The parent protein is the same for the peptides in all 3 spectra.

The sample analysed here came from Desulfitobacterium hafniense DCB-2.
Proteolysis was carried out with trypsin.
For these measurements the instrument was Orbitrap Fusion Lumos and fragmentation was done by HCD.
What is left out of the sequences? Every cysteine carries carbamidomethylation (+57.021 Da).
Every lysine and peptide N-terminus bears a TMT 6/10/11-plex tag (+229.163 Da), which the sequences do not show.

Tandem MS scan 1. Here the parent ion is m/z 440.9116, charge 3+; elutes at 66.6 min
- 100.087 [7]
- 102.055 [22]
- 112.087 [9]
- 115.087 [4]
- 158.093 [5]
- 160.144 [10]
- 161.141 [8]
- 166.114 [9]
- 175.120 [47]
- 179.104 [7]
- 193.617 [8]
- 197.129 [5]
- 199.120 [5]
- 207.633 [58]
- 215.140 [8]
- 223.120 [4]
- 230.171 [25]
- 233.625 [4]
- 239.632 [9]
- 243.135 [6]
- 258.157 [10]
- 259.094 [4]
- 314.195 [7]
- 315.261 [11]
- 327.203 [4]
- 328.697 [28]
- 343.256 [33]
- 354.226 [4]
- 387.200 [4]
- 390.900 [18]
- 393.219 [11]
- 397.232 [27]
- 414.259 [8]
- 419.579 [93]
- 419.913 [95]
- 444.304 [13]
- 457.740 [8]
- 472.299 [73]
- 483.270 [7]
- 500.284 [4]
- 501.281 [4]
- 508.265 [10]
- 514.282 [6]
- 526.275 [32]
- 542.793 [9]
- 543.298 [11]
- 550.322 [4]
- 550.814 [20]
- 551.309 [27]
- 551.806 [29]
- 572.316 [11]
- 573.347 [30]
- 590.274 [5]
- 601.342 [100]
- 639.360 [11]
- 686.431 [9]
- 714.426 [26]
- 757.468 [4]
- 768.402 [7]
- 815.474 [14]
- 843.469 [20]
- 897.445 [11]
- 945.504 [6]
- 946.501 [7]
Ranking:
1) LEELEM[+15.9949]RR (0.99)
Peak annotations:
102.055,immonium E
112.087,immonium R-NH3
158.093,y1-NH3
166.114,y2++
175.120,y1
207.633,y3-CH4SO++
230.171,tag ion
239.632,y3++
314.195,y2-NH3
315.261,a1
343.256,b1
414.259,y3-CH4SO
419.579,prec-CH4SO+++
419.913,prec-CH4SO+++ M+1
444.304,a2
472.299,b2
543.298,y4-CH4SO
573.347,a3
590.274,y4-NH3
601.342,b3
686.431,a4
714.426,b4
815.474,a5
843.469,b5

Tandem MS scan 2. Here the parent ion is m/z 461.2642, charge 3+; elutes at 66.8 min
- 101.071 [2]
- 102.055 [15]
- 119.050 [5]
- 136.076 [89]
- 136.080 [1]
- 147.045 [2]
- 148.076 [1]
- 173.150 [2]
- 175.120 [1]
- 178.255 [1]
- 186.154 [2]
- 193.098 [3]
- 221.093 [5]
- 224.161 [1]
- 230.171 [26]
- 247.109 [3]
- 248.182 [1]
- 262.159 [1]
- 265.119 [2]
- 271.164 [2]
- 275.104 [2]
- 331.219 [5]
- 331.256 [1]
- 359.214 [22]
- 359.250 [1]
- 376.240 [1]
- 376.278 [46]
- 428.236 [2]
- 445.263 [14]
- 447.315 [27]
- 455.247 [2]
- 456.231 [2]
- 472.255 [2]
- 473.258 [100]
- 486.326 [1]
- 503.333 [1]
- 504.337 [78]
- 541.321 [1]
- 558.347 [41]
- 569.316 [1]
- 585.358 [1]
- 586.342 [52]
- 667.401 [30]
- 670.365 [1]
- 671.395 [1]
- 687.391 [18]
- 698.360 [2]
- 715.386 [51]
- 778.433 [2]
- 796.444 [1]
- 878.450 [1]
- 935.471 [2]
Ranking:
1) ENLEYGAK (0.99)
Peak annotations:
102.055,immonium E
136.076,immonium Y
193.098,int(YG-CO)
221.093,int(YG)
224.161,y2++
230.171,tag ion
331.219,a1
359.214,b1
359.250,y1-NH3
376.278,y1
445.263,a2
447.315,y2
455.247,b2-H2O
456.231,b2-NH3
473.258,b2
486.326,y3-H2O
504.337,y3
558.347,a3
569.316,b3-NH3
586.342,b3
667.401,y4
687.391,a4
698.360,b4-NH3
715.386,b4
778.433,y5-H2O
796.444,y5
878.450,b5
935.471,b6

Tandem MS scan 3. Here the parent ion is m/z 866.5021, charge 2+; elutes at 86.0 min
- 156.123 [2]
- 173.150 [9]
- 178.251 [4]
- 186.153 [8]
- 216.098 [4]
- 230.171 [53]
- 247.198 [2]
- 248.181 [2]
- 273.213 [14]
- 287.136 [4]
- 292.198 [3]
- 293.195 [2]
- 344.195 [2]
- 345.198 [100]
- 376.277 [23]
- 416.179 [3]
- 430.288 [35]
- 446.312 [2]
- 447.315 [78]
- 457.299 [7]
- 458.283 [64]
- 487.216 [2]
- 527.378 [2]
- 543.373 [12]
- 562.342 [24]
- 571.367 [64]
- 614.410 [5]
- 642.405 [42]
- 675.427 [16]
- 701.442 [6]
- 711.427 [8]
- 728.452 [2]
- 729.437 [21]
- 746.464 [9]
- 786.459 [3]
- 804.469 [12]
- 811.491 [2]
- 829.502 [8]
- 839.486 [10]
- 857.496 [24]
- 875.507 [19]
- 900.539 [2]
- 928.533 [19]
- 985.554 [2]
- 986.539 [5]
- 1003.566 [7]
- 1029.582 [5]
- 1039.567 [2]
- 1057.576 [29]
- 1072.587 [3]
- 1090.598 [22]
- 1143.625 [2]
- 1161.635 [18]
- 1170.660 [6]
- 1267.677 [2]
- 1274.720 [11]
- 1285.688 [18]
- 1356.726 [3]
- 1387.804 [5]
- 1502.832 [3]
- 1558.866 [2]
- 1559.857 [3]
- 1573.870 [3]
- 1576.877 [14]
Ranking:
1) DILASQAEIDAK (0.99)
Peak annotations:
216.098,int(SQ)
230.171,tag ion
287.136,int(ASQ)
345.198,b1
376.277,y1
416.179,int(SQAE)
430.288,a2
447.315,y2
458.283,b2
543.373,a3
562.342,y3
571.367,b3
614.410,a4
642.405,b4
675.427,y4
701.442,a5
711.427,b5-H2O
729.437,b5
786.459,y5-H2O
804.469,y5
829.502,a6
839.486,b6-H2O
857.496,b6
875.507,y6
900.539,a7
928.533,b7
985.554,y7-H2O
986.539,y7-NH3
1003.566,y7
1029.582,a8
1039.567,b8-H2O
1057.576,b8
1072.587,y8-H2O
1090.598,y8
1143.625,y9-H2O
1161.635,y9
1170.660,b9
1267.677,b10-H2O
1274.720,y10
1285.688,b10
1356.726,b11
1387.804,y11

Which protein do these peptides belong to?
Citryl-CoA lyase (Dhaf_3086, B8G048).

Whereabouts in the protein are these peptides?
ENLEYGAK (51-58), LEELEMRR (108-115), DILASQAEIDAK (280-291).

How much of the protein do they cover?
Coverage = 28/295 residues = 9%.